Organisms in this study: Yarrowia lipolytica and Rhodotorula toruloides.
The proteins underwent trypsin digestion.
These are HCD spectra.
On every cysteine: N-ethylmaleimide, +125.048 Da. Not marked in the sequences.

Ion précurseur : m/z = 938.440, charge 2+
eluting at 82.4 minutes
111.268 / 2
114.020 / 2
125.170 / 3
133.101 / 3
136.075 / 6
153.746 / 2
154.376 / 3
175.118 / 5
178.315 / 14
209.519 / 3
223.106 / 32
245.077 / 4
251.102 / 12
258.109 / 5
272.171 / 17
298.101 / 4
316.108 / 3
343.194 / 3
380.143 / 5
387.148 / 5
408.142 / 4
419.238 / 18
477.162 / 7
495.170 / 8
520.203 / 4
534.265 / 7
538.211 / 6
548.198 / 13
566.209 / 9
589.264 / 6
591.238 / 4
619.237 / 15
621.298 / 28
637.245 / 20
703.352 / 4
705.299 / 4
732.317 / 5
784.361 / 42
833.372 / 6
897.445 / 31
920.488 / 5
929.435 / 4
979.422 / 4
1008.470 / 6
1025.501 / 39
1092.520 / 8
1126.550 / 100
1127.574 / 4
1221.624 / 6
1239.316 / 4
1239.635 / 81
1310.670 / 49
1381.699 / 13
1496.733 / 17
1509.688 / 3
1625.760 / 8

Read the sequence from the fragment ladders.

The neutral mass of the precursor (m/z 938.440, 2+) is 1874.865 Da.

y ladder, starting at 19.018 for water plus a proton, read from the C-terminus:
y1 175.118: +156.100 = R
y2 272.171: +97.053 = P
y3 419.238: +147.067 = F
y4 534.265: +115.027 = D
y5 621.298: +87.033 = S
y6 784.361: +163.063 = Y
y7 897.445: +113.084 = L/I
y8 1025.501: +128.056 = Q
y9 1126.550: +101.049 = T
y10 1239.635: +113.085 = L/I
y11 1310.670: +71.035 = A
y12 1381.699: +71.029 = A
y13 1496.733: +115.034 = D
Between the last y ion and the whole peptide (MH+): 379.14 = residues left unassigned

Reading from the N-terminal end, the b series starts at a proton (1.007):
b2 251.102: +250.095 = a gap, perhaps S + Y
b3 380.143: +129.041 = E
b4 495.170: +115.027 = D
b5 566.209: +71.039 = A
b6 637.245: +71.036 = A
b 1092.520: +455.275 = residues left unassigned

Reading, N- to C-terminus: [gap 250.095]EDAALTQLYSDFPR (unresolved stretches are given as masses). Each L may be isoleucine.

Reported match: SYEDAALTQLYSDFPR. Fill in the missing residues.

250.095: SY, 250.095 by calculation
The whole peptide comes to 1874.869 Da, against 1874.865 measured.

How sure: confident
Fragment assignments:
mz,ion
1126.55,y9
1239.64,y10
1310.67,y11
784.36,y6
1025.50,y8
223.11,a2
897.45,y7
621.30,y5
637.25,b6
419.24,y3
272.17,y2
1496.73,y13
619.24,b6-H2O
548.20,b5-H2O
1381.70,y12
251.10,b2
566.21,b5
495.17,b4
1092.52,b10
534.27,y4
477.16,b4-H2O
833.37,b8-H2O
1221.62,y10-H2O
136.08,imm. Y
1008.47,y8-NH3
538.21,a5
732.32,b7-H2O
175.12,y1
380.14,b3
387.15,internal EDAA
258.11,internal DAA
929.44,precursor-H2O^2
245.08,internal ED
343.19,internal LTQ